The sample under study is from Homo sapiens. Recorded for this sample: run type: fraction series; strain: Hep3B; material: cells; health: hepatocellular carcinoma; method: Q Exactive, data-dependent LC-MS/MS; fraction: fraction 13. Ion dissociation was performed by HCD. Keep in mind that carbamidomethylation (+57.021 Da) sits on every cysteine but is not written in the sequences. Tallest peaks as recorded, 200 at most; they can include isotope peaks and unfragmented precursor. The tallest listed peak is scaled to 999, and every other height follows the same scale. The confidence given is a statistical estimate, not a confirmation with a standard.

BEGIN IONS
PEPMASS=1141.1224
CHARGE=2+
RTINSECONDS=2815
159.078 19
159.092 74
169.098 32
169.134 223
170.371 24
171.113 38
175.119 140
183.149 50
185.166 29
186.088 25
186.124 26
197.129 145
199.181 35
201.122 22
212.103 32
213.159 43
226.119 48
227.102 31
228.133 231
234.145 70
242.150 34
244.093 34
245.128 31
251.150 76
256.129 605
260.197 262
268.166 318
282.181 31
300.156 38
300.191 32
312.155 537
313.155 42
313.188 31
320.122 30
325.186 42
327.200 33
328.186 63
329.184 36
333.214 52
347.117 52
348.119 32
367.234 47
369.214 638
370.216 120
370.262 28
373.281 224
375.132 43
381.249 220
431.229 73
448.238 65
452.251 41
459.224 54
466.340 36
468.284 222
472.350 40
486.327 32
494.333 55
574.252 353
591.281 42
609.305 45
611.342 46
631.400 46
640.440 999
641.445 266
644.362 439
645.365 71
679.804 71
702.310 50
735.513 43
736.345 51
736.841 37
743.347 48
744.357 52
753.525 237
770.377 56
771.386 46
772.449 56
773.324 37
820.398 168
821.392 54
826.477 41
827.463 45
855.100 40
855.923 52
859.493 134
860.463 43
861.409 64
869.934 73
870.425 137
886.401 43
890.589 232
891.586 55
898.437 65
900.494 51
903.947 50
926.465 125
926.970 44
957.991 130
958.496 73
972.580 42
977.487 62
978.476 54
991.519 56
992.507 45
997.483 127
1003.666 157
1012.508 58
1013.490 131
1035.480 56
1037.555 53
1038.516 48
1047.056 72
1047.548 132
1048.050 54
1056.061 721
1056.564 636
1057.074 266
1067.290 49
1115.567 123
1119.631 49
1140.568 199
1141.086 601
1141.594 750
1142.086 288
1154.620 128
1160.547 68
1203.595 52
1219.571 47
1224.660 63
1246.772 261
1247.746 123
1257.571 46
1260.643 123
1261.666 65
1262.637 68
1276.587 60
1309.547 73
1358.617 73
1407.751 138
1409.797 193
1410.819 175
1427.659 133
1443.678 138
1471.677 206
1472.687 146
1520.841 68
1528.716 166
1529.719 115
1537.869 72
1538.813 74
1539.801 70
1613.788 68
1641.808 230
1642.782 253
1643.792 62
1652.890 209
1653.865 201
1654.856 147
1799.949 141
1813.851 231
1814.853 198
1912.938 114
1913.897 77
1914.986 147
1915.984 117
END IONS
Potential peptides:
  GLPVDFDQYNELHLPAVILK: 90%
Elemental formula: C107H165N25O30
Calculated mass: 2280.2154 Da
Matched intensity: 41%
Bonds covered: 16 of 19
From protein: Rho GTPase-activating protein 1 (ARHGAP1, Q07960)
Position in protein: 300-319
Taxon: Homo sapiens
Residues whose order the peaks leave open: G1-L2, N10-E11, L19-K20
Fragment ions: y6 (640.440) | y18^2 (1056.061) | y18^2 iso1 (1056.564) | internal PVD (312.155) | internal PVDFD (574.252) | b3 (268.166) | y6 iso1 (641.445) | y18^2 iso2 (1057.074) | y2 (260.197) | y11 (1246.772) | y7 (753.525) | y8 (890.589) | b14 (1641.808) | y3 (373.281) | internal LPAV (381.249) | y14 (1652.890) | y12 (1409.797) | b13 (1528.716) | y9 (1003.666) | y16 (1914.986) | y15 (1799.949) | y18-NH3^2 (1047.548) | y16^2 (957.991) | y16 iso1 (1915.984) | b13 iso1 (1529.719) | y16^2 iso1 (958.496) | b15^2 (869.934) | y18-H2O^2 (1047.056) | y13 (1537.869) | a14 (1613.788) | y13-NH3 (1520.841) | b15-NH3^2 (861.409) | b9 (1035.480) | y8 iso1 (891.586) | internal PAVIL (494.333) | internal PVDF (459.224) | y18-NH3^2 iso1 (1048.050) | b7 (744.357) | y15^2 (900.494) | internal PVDFDQ (702.310) | b4 (367.234) | y4 (472.350) | b2 (171.113) | internal LPA (282.181)